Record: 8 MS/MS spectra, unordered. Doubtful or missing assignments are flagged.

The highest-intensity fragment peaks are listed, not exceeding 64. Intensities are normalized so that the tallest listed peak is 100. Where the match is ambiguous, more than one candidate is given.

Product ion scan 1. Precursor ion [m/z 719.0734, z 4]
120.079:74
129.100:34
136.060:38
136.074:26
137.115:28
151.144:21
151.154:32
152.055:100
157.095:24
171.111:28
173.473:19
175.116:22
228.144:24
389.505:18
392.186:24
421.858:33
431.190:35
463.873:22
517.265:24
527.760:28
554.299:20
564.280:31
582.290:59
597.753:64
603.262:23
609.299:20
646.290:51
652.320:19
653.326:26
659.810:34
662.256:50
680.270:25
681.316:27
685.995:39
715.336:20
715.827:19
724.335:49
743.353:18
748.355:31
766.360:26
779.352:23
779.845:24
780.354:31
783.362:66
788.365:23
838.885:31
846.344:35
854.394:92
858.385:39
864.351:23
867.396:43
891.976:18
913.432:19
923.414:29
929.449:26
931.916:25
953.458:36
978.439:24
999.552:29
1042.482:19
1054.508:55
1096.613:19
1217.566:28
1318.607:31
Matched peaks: 175.12 is y1 +R; 517.27 is y4 +ENV; 646.29 is y5 +E; 783.36 is y6 +H; 392.19 is y6²⁺; 854.39 is y7 +A; 953.46 is y8 +V; 1054.51 is y9 +T; 527.76 is y9²⁺; 1217.57 is y10 +Y; 609.30 is y10²⁺; 1318.61 is y11 +T; 659.81 is y11²⁺; 724.34 is y12²⁺ +E; 788.37 is y13²⁺ +Q; 838.89 is y14²⁺ +T; 867.40 is y15²⁺ +G; 931.92 is y16²⁺ +E; 228.14 is b2 +RA; 680.27 is b6; 864.35 is b8 +PS; 715.34 is y12-H2O²⁺; 715.83 is y12-NH3²⁺; 779.35 is y13-H2O²⁺; 858.39 is y15-H2O²⁺; 923.41 is y16-NH3²⁺; 582.29 is b6-H3PO4; 662.26 is b6-H2O; 766.36 is b8-H3PO4; 846.34 is b8-H2O; 913.43 is b9-H3PO4; 1042.48 is b10-H3PO4; 779.85 is b15-H3PO4²⁺; 171.11 is VA internal; 120.08 is imm. F; 136.07 is imm. Y; 780.35 is b15-H3PO4²⁺+i
Candidates, best first:
- RAPS[Phospho]TSPSFEGTQETYTVAHEENVR [65%]
- RAPSTS[Phospho]PSFEGTQETYTVAHEENVR [25%]
- RAPST[Phospho]SPSFEGTQETYTVAHEENVR [5%]
The doubt is over which residue is modified.

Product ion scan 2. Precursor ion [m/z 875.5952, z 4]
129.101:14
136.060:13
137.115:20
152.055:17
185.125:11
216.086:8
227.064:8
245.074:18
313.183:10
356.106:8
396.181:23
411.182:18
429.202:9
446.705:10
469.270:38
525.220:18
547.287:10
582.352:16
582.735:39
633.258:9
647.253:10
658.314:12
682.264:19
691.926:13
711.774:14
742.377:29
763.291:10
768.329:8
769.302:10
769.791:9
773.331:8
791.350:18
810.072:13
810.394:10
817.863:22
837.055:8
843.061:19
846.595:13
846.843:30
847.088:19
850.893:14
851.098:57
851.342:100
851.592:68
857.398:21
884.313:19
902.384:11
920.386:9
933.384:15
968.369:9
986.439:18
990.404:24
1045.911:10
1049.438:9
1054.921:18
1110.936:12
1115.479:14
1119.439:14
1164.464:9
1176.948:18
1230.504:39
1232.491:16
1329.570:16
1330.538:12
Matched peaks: 185.13 is y1 +R[Label:13C(6)15N(4)]; 313.18 is y2 +Q; 469.27 is y4 +GV; 582.35 is y5 +L; 742.38 is y6 +C[Carbamidomethyl]; 857.40 is y7 +D; 429.20 is y7²⁺; 986.44 is y8 +E; 1115.48 is y9 +E; 1230.50 is y10 +D; 1329.57 is y11 +V; 411.18 is b3 +R[Label:13C(6)15N(4)]ED; 547.29 is b4 +K[Label:13C(6)15N(2)]; 791.35 is b6 +ED; 396.18 is b6²⁺; 920.39 is b7 +E; 1049.44 is b8 +E; 525.22 is b8²⁺; 1164.46 is b9 +D; 582.74 is b9²⁺; 647.25 is b10²⁺ +E; 711.77 is b11²⁺ +E; 769.30 is b12²⁺ +D; 884.31 is b14²⁺ +DD; 768.33 is y13-H3PO4²⁺; 817.86 is y14-H3PO4²⁺; 990.40 is y17-H3PO4²⁺; 1054.92 is y18-H3PO4²⁺; 1119.44 is y19-H3PO4²⁺; 1176.95 is y20-H3PO4²⁺; 658.31 is b5-H2O; 773.33 is b6-H2O; 902.38 is b7-H2O; 968.37 is b16-H3PO4²⁺; 851.10 is parent-H3PO4⁴⁺; 227.06 is ED-H2O internal; 245.07 is ED internal; 769.79 is b12²⁺+i; 851.34 is parent-H3PO4⁴⁺+i; 851.59 is parent-H3PO4⁴⁺+2i
Candidates, best first:
- R[Label:13C(6)15N(4)]EDK[Label:13C(6)15N(2)]EDEEDEEDDDVS[Phospho]HVDEEDC[Carbamidomethyl]LGVQR[Label:13C(6)15N(4)] [99%]
Formula: C114[13C]18H204N29[15N]10O67PS
Matched intensity: 71%
Order not fixed by the main ion series: R1-D3, E5-D6, V15-H17, G25-V26

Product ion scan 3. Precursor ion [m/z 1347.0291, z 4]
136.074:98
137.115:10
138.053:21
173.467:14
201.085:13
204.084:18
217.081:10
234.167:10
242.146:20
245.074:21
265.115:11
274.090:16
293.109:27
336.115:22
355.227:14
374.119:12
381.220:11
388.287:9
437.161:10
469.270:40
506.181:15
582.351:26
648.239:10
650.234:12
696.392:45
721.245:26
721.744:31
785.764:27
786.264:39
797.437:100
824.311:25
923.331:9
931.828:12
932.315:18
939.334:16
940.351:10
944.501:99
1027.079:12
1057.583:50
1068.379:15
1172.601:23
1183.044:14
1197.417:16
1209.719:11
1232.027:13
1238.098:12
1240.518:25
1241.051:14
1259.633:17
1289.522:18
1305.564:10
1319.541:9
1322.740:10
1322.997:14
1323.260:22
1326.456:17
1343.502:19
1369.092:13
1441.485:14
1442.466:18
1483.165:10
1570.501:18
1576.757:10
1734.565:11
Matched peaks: 242.15 is y2 +GR[Label:13C(6)15N(4)]; 355.23 is y3 +L; 469.27 is y4 +N; 582.35 is y5 +L; 696.39 is y6 +N; 797.44 is y7 +T; 944.50 is y8 +F; 1057.58 is y9 +L; 1172.60 is y10 +D; 1259.63 is y11 +S; 1576.76 is y14 +TES; 336.12 is b3 +YGD; 437.16 is b4 +T; 824.31 is b7 +SYH; 939.33 is b8 +D; 1068.38 is b9 +E; 1197.42 is b10 +E; 1326.46 is b11 +E; 1441.49 is b12 +D; 721.25 is b12²⁺; 1570.50 is b13 +E; 785.76 is b13²⁺; 931.83 is b15²⁺ +YE; 1369.09 is y24-H3PO4²⁺; 506.18 is b5-H2O; 201.09 is EA internal; 217.08 is DT internal; 245.07 is DE internal; 265.12 is EY-CO internal; 293.11 is EY internal; 374.12 is DEE internal; 136.07 is imm. Y; 721.74 is b12²⁺+i; 786.26 is b13²⁺+i; 932.32 is b15²⁺+i; 940.35 is b8+i; 1442.47 is b12+i
Candidates, best first:
- YGDTSYHDEEEDEYEAEDDEEEEDEGR[Label:13C(6)15N(4)]K[Label:13C(6)15N(2)]DS[Phospho]DTESSDLFTNLNLGR[Label:13C(6)15N(4)] [65%]
- YGDTSYHDEEEDEYEAEDDEEEEDEGR[Label:13C(6)15N(4)]K[Label:13C(6)15N(2)]DSDTES[Phospho]SDLFTNLNLGR[Label:13C(6)15N(4)] [20%]
- YGDTSYHDEEEDEYEAEDDEEEEDEGR[Label:13C(6)15N(4)]K[Label:13C(6)15N(2)]DSDT[Phospho]ESSDLFTNLNLGR[Label:13C(6)15N(4)] [10%]
The doubt is over which residue is modified.

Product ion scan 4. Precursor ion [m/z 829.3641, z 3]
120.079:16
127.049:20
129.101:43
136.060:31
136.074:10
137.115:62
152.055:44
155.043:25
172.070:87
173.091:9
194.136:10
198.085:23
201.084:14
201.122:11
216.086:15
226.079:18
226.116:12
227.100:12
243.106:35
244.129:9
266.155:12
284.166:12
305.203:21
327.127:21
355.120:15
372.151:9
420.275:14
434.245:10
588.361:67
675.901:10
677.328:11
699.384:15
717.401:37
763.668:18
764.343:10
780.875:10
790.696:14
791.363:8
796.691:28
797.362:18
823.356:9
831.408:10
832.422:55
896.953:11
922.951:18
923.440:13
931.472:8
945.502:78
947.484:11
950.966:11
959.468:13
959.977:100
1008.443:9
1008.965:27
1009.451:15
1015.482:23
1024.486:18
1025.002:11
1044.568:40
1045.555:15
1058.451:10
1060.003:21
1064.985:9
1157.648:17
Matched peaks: 284.17 is y2 +EK[Label:13C(6)15N(2)]; 420.28 is y3 +K[Label:13C(6)15N(2)]; 588.36 is y5 +PA; 717.40 is y6 +E; 832.42 is y7 +D; 945.50 is y8 +I; 1044.57 is y9 +V; 1157.65 is y10 +L; 675.90 is y12²⁺ +GK[Label:13C(6)15N(2)]; 172.07 is b2 +GN; 243.11 is b3 +A; 372.15 is b4 +E; 137.12 is y1-H2O; 266.16 is y2-H2O; 699.38 is y6-H2O; 896.95 is y16-H3PO4²⁺; 1008.97 is y18-H3PO4²⁺; 155.04 is b2-NH3; 226.08 is b3-NH3; 355.12 is b4-NH3; 796.69 is parent-H3PO4³⁺; 823.36 is parent-H2O³⁺; 173.09 is AE-CO internal; 194.14 is GK[Label:13C(6)15N(2)] internal; 201.08 is AE internal; 227.10 is EP internal; 305.20 is PAK[Label:13C(6)15N(2)] internal; 434.25 is EPAK[Label:13C(6)15N(2)] internal; 1009.45 is y18-H3PO4²⁺+i; 1045.56 is y9+i
Candidates, best first:
- GNAEGS[Phospho]S[Phospho]DEEGK[Label:13C(6)15N(2)]LVIDEPAK[Label:13C(6)15N(2)]EK[Label:13C(6)15N(2)] [99%]
Formula: C77[13C]18H158N20[15N]6O46P2
Matched intensity: 56%
Order not fixed by the main ion series: G1-N2, G5-E10, G11-K12, P18-A19, E21-K22

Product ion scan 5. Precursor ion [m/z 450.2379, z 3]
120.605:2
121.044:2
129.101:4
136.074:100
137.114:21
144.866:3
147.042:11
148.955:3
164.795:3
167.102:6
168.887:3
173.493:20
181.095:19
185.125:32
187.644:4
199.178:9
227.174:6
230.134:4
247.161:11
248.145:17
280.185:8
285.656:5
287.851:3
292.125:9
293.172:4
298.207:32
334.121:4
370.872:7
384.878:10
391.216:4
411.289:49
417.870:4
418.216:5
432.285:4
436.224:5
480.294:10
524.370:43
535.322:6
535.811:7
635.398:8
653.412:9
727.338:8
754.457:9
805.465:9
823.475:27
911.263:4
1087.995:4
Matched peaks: 185.13 is y1 +R[Label:13C(6)15N(4)]; 298.21 is y2 +I; 411.29 is y3 +L; 524.37 is y4 +L; 653.41 is y5 +E; 754.46 is y6 +T; 292.13 is b2 +YQ; 635.40 is y5-H2O; 823.48 is y7-H3PO4; 480.29 is y8-H3PO4²⁺; 727.34 is b6-H3PO4; 199.18 is LL-CO internal; 227.17 is LL internal; 136.07 is imm. Y
Candidates, best first:
- YQK[Label:13C(6)15N(2)]S[Phospho]TELLIR[Label:13C(6)15N(4)] [98%]
Formula: C44[13C]12H96N9[15N]6O20P
Matched intensity: 61%
Order not fixed by the main ion series: Y1-Q2, K3-S4

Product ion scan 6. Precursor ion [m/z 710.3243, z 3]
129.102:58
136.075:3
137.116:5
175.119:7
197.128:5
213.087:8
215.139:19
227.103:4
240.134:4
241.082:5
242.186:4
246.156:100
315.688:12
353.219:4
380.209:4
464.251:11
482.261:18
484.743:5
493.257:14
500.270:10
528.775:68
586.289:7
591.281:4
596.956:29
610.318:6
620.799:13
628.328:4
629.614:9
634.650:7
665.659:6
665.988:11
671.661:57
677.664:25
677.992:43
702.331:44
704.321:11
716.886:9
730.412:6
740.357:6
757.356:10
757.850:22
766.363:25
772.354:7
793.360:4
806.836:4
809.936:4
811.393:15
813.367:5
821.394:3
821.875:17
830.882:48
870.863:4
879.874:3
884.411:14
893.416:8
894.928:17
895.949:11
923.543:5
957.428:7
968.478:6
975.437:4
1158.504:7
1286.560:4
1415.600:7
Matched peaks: 175.12 is y1 +R; 246.16 is y2 +A; 315.69 is y5²⁺ +IRD; 380.21 is y6²⁺ +E; 493.26 is y8²⁺ +PE; 528.78 is y9²⁺ +A; 586.29 is y10²⁺ +D; 879.87 is y14²⁺; 629.61 is y15³⁺ +K; 500.27 is b4; 628.33 is b5 +Q; 806.84 is b13²⁺; 968.48 is y8-NH3; 484.74 is y8-NH3²⁺; 620.80 is y11-H3PO4²⁺; 702.33 is y12-H3PO4²⁺; 766.36 is y13-H3PO4²⁺; 830.88 is y14-H3PO4²⁺; 870.86 is y14-H2O²⁺; 894.93 is y15-H3PO4²⁺; 353.22 is b3-H2O; 482.26 is b4-H2O; 610.32 is b5-H2O; 975.44 is b8-H3PO4; 757.85 is b13-H3PO4²⁺; 893.42 is b15-H3PO4²⁺; 215.14 is a2; 677.66 is parent-H3PO4³⁺; 704.32 is parent-H2O³⁺; 227.10 is PE internal; 242.19 is LK internal; 740.36 is PEEIRD internal; 136.08 is imm. Y; 677.99 is parent-H3PO4³⁺+i
Candidates, best first:
- ELKEQYS[Phospho]DAPEEIRDAR [99%]
Formula: C86H138N25O36P
Matched intensity: 63%
Order not fixed by the main ion series: E1-L2, Y6-S7, P10-E11, R14-D15

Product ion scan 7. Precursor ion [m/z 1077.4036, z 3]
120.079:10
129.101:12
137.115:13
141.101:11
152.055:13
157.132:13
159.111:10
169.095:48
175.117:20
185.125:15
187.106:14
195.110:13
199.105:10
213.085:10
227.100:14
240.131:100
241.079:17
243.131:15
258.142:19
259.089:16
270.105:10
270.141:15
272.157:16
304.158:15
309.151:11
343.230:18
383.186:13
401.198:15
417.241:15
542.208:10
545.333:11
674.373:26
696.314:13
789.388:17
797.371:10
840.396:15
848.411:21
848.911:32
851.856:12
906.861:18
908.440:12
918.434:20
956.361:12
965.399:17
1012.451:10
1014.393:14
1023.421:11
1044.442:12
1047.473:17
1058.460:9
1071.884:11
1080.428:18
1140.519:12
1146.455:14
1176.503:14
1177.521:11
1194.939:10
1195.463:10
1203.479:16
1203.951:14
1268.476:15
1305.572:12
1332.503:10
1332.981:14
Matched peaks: 175.12 is y1 +R; 304.16 is y2 +E; 417.24 is y3 +L; 545.33 is y4 +K; 674.37 is y5 +E; 789.39 is y6 +D; 918.43 is y7 +E; 1047.47 is y8 +E; 1176.50 is y9 +E; 1305.57 is y10 +E; 187.11 is b2 +VS; 258.14 is b3 +A; 1014.39 is y16-H3PO4²⁺; 1071.88 is y17-H3PO4²⁺; 1194.94 is y19-H3PO4²⁺; 169.10 is b2-H2O; 240.13 is b3-H2O; 159.11 is a2; 272.16 is SAL internal; 401.20 is SALE internal; 1177.52 is y9+i
Candidates, best first:
- VSALEEDMDDVES[Phospho]S[Phospho]EEEEEEDEKLER [99%]
Formula: C122H194N30O66P2S
Matched intensity: 43%
Order not fixed by the main ion series: V1-S2, L4-E16

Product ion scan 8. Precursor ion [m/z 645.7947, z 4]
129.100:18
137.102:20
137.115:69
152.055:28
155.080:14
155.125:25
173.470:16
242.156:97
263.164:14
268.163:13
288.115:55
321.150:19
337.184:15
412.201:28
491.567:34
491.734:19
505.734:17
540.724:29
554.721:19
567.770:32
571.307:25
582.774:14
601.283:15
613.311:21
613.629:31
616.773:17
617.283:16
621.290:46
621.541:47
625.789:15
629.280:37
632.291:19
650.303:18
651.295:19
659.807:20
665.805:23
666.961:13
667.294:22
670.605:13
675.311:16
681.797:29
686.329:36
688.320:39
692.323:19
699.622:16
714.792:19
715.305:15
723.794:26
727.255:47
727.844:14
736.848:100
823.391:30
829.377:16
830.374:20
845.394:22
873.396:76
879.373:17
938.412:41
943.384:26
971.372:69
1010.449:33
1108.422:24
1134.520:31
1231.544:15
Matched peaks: 155.13 is y1 +K[Label:13C(6)15N(2)]; 242.16 is y2 +S; 571.31 is y5 +SLE; 686.33 is y6 +D; 823.39 is y7 +H; 412.20 is y7²⁺; 938.41 is y8 +D; 1134.52 is y10 +PV; 567.77 is y10²⁺; 659.81 is y12²⁺ +PS; 688.32 is y13²⁺ +G; 736.85 is y14²⁺ +P; 491.57 is y14³⁺; 268.16 is b2 +R[Label:13C(6)15N(4)]T; 727.26 is b5 +S[Phospho]YE; 971.37 is b7 +PF; 1108.42 is b8 +H; 554.72 is b8²⁺; 723.79 is b12²⁺; 879.37 is b15²⁺ +PVD; 670.61 is b17³⁺ +HD; 699.62 is b18³⁺ +S; 137.12 is y1-H2O; 651.30 is y12-NH3²⁺; 727.84 is y14-H2O²⁺; 337.18 is b3-H3PO4; 629.28 is b5-H3PO4; 873.40 is b7-H3PO4; 1010.45 is b8-H3PO4; 505.73 is b8-H3PO4²⁺; 582.77 is b10-H3PO4²⁺; 714.79 is b12-H2O²⁺; 830.37 is b15-H3PO4²⁺; 943.38 is a7; 621.29 is parent-H3PO4⁴⁺; 155.08 is PG internal; 621.54 is parent-H3PO4⁴⁺+i; 715.31 is b12-H2O²⁺+i
Candidates, best first:
- R[Label:13C(6)15N(4)]TS[Phospho]YEPFHPGPSPVDHDSLESK[Label:13C(6)15N(2)] [90%]
- R[Label:13C(6)15N(4)]T[Phospho]SYEPFHPGPSPVDHDSLESK[Label:13C(6)15N(2)] [10%]
The doubt is over which residue is modified.
Formula: C97[13C]12H161N24[15N]6O40P
Matched intensity: 70%
Order not fixed by the main ion series: R1-T2, S3-E5, P6-F7, P11-S12, P13-V14, L19-E20

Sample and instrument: The sample derives from Homo sapiens. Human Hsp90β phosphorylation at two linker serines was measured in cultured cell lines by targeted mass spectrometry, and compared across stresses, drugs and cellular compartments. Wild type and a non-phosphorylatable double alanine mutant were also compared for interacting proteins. The experiment used Orbitrap Fusion as its mass spectrometer.